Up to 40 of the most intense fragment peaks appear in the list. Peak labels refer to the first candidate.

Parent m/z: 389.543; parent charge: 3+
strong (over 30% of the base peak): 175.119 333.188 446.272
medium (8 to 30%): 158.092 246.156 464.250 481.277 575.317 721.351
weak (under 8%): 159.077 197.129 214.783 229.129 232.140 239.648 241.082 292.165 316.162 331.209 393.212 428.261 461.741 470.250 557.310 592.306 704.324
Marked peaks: 175.119 is y1, 246.156 is y2, 333.188 is y3, 446.272 is y4, 575.317 is y5, 292.165 is b2, 393.212 is b3, 464.250 is b4, 592.306 is b5, 721.351 is b6, 158.092 is y1-17, 229.129 is y2-17, 316.162 is y3-17, 428.261 is y4-18, 704.324 is b6-17, 159.077 is int SA
Best hit: KYTAQEISAR, probability 0.99
Monoisotopic mass: 1165.6091 Da; Matched intensity: 87%; Bond coverage: 8 of 9; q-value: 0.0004

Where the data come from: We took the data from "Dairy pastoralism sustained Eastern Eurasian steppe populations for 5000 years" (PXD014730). The sample: organism: Homo sapiens (ancient); material: dental calculus; extract: demineralized, SP3 protein extraction. The protease here was trypsin. Spectrometer: Q Exactive.